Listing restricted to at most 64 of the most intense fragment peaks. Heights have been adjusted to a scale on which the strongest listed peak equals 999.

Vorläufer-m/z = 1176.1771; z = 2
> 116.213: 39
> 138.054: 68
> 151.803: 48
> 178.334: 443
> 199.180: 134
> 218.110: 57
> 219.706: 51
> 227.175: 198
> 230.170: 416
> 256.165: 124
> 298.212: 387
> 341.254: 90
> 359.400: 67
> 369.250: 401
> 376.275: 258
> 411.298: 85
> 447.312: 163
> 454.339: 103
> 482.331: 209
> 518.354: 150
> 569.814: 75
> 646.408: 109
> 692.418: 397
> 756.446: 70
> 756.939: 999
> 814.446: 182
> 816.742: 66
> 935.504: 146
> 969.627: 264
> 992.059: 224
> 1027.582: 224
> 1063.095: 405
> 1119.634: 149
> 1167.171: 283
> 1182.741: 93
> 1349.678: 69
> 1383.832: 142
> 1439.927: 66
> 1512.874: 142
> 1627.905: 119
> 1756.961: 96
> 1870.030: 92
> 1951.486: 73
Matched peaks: 199.180 is a2, 227.175 is b2, 230.170 is whole tag, 256.165 is internal LAA, 298.212 is b3, 341.254 is a4, 369.250 is b4, 376.275 is y1, 447.312 is y2, 454.339 is a5, 482.331 is b5, 518.354 is y3, 646.408 is y4, 692.418 is y12++, 756.939 is y13++, 814.446 is y14++, 935.504 is y16++, 969.627 is y7, 992.059 is y17++, 1027.582 is y18++, 1063.095 is y19++, 1119.634 is y20++, 1167.171 is precursor-H2O++, 1182.741 is y9, 1383.832 is y12, 1512.874 is y13, 1627.905 is y14, 1756.961 is y15, 1870.030 is y16
Proposed sequence: LLAALLEDEGGSGRPLLQAAK[+229.1629]
Confidence in the match: 99%
Close rivals: n/a
Chemical formula: C101[13C]4H180N27[15N]O32
Precursor error: -1.1 ppm
Bond coverage: 15 of 20
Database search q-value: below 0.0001
Source protein: Talin-1 (TLN1, Q9Y490)
Residues: 593-613
Measured neutral mass: 2350.340 Da
Stretches of unproven order: G10-S12, G13-R14, P15-L17

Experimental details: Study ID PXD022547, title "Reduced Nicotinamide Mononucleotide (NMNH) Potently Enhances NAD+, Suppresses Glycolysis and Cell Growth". Origin (species): Homo sapiens. Sample conditions: material: cultured cells. Protease for the digest: trypsin. Instrument used: Orbitrap Fusion Lumos. Fragmentation used: HCD.